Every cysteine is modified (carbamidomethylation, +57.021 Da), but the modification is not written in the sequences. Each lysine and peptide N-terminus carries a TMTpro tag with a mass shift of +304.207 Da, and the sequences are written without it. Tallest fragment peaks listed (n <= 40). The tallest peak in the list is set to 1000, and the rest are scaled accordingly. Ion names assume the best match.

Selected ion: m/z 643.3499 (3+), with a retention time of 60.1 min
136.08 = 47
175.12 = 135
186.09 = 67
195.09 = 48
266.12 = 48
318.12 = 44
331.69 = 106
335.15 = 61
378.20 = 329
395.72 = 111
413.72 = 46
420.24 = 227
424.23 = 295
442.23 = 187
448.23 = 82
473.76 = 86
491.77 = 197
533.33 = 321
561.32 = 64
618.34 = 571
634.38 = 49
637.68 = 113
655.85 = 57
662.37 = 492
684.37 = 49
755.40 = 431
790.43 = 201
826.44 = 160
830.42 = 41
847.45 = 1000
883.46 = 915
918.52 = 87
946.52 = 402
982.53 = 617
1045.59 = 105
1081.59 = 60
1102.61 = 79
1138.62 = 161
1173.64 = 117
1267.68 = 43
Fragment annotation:
y1: 175.12
y2: 335.15
y3: 448.23
y4: 561.32
y5: 618.34
y6: 755.40
y6²⁺: 378.20
y7: 826.44
y7²⁺: 413.72
y8: 883.46
y8²⁺: 442.23
y9: 982.53
y9²⁺: 491.77
y10: 1081.59
y11: 1138.62
b1: 420.24
b2: 533.33
b3: 662.37
b4: 790.43
b5: 847.45
b6: 946.52
b7: 1045.59
b8: 1102.61
b9: 1173.64
b10²⁺: 655.85
b11²⁺: 684.37
y2-NH3: 318.12
b5-NH3: 830.42
a3: 634.38
a6: 918.52
precursor-NH3³⁺: 637.68
internal QG: 186.09
internal HG: 195.09
internal GAH: 266.12
Interpretation: DLEQGVVGAHGLLCR
Certainty: 0.99
PTMs: only the fixed ones
Precursor mass error: +0.4 ppm
Backbone bonds with an ion: 14 of 14
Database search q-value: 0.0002
Species: Mus musculus
Observed mass: 1927.028 Da
Order taken from the database: none

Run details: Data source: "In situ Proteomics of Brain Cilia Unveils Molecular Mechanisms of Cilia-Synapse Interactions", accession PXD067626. Sample organism: Mus musculus. Recorded for this sample: extract: streptavidin-enriched biotinylated proteins; fraction: fraction 5. Digested with trypsin. Frag. method: HCD.